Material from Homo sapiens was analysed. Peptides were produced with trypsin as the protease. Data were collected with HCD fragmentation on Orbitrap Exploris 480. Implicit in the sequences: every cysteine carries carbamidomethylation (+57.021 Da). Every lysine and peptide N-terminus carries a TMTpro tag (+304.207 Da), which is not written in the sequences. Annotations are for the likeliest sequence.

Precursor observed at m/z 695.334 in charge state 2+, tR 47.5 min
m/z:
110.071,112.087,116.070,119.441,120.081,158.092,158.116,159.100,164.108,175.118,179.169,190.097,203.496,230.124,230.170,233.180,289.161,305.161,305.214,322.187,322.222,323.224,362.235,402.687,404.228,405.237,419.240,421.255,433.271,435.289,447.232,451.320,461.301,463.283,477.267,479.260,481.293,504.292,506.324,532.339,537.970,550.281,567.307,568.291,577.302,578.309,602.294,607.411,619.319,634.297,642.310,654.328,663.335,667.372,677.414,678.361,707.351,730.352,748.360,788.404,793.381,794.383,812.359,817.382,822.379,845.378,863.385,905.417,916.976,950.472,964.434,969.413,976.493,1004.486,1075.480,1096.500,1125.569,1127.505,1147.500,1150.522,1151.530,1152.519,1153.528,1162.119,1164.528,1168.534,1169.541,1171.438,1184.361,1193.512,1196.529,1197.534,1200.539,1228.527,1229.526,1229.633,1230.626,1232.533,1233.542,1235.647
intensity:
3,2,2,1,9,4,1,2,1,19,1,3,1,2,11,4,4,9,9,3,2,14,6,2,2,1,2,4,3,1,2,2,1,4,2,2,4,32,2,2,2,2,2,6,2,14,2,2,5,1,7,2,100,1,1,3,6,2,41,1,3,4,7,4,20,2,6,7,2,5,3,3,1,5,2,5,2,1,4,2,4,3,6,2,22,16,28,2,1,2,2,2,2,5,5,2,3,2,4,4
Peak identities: 175.12 -> y1 +R, 322.19 -> y2 +F, 421.26 -> y3 +V, 568.29 -> y4 +M[Oxidation], 812.36 -> y6 +ED, 362.24 -> b1 +G, 463.28 -> b2 +T, 578.31 -> b3 +N[Deamidated], 707.35 -> b4 +E, 822.38 -> b5 +D, 969.41 -> b6 +M[Oxidation], 158.09 -> y1-NH3, 305.16 -> y2-NH3, 404.23 -> y3-NH3, 504.29 -> y4-CH4SO, 550.28 -> y4-H2O, 619.32 -> y5-CH4SO, 748.36 -> y6-CH4SO, 863.39 -> y7-CH4SO, 964.43 -> y8-CH4SO, 905.42 -> b6-CH4SO, 1004.49 -> b7-CH4SO, 1197.53 -> b8-H2O, 435.29 -> a2, 794.38 -> a5, 663.34 -> p-CH4SO^2+, 112.09 -> imm R-NH3, 120.08 -> imm F, 305.21 -> intact tag
ID: GTN[Deamidated]EDM[Oxidation]VFR, probability 0.99
Molecular formula: C52[13C]7H93N13[15N]2O21S
Intensity explained: 57%
Bond coverage: 8 of 8
Source protein: EGF-like repeat and discoidin I-like domain-containing protein 3 (EDIL3, O43854)
Protein positions: 264-272
Neutral mass: 1388.653 Da
Residues whose order the peaks leave open: none